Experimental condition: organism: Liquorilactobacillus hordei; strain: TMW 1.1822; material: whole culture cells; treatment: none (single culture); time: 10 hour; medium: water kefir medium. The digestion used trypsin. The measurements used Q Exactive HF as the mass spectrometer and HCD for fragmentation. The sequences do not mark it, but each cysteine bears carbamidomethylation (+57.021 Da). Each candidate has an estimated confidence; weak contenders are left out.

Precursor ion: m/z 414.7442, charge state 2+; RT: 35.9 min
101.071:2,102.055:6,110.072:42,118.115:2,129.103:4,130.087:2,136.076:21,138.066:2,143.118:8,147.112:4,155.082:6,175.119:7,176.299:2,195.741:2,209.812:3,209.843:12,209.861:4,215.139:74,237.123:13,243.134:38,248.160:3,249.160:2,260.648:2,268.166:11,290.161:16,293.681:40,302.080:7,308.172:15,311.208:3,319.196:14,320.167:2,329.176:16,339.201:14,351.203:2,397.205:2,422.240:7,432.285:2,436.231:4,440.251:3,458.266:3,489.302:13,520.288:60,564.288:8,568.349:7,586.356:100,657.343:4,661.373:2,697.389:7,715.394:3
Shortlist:
- IEPGIATK (confidence 80%)
- IEPGLATK (confidence 20%)
Mass alone cannot separate the I and L versions.
Fragment annotation, assuming the first: [(102.055, "imm E"), (129.103, "y1-H2O"), (130.087, "y1-NH3"), (147.112, "y1"), (155.082, "internal PG"), (215.139, "a2"), (243.134, "b2"), (248.160, "y2"), (268.166, "internal PGI"), (293.681, "y6++"), (319.196, "y3"), (339.201, "internal PGIA"), (397.205, "b4"), (432.285, "y4"), (440.251, "internal PGIAT"), (489.302, "y5"), (568.349, "y6-H2O"), (586.356, "y6"), (697.389, "y7-H2O"), (715.394, "y7")]